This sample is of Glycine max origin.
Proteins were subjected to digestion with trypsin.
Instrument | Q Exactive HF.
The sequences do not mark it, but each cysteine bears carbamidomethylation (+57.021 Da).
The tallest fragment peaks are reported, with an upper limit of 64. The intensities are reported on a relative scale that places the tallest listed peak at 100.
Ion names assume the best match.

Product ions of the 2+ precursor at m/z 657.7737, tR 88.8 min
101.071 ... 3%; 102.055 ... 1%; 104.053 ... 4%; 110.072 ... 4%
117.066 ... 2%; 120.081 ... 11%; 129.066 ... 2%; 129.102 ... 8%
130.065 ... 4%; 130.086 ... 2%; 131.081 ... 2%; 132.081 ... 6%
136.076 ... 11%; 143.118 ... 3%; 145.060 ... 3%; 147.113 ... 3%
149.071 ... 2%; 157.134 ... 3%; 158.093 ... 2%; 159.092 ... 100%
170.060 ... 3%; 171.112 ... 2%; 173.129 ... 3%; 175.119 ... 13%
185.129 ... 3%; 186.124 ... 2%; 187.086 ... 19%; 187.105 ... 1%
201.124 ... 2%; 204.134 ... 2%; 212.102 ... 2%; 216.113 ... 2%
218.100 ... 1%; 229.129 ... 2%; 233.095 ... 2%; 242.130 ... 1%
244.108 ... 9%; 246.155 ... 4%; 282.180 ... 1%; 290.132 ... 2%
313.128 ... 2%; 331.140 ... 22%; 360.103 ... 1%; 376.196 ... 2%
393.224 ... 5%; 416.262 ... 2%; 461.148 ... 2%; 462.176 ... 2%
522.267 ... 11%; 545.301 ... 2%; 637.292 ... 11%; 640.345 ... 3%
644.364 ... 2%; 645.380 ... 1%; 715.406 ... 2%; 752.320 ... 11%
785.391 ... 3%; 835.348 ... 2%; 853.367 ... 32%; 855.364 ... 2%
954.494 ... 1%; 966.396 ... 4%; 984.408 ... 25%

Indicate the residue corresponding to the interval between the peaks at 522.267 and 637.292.
The difference is 115.025, which corresponds to aspartate (D), residue mass 115.027.

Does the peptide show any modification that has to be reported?
No reportable modification.

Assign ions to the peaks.
- 175.12: y1+
- 246.16: y2+
- 393.22: y3+
- 522.27: y4+
- 637.29: y5+
- 752.32: y6+
- 853.37: y7+
- 984.41: y8+
- 145.06: b2+
- 331.14: b3+
- 462.18: b4+
- 158.09: y1-NH3+
- 229.13: y2-NH3+
- 376.20: y3-NH3+
- 966.40: y8-H2O+
- 313.13: b3-H2O+
- 117.07: a2+
- 216.11: internal GW-CO
- 233.10: internal MT
- 244.11: internal GW
- 360.10: internal DDE
- 461.15: internal TDDE
- 102.06: imm. E
- 104.05: imm. M
- 120.08: imm. F
- 159.09: imm. W

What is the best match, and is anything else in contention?
SGWMTDDEFAR
Estimated confidence: 0.99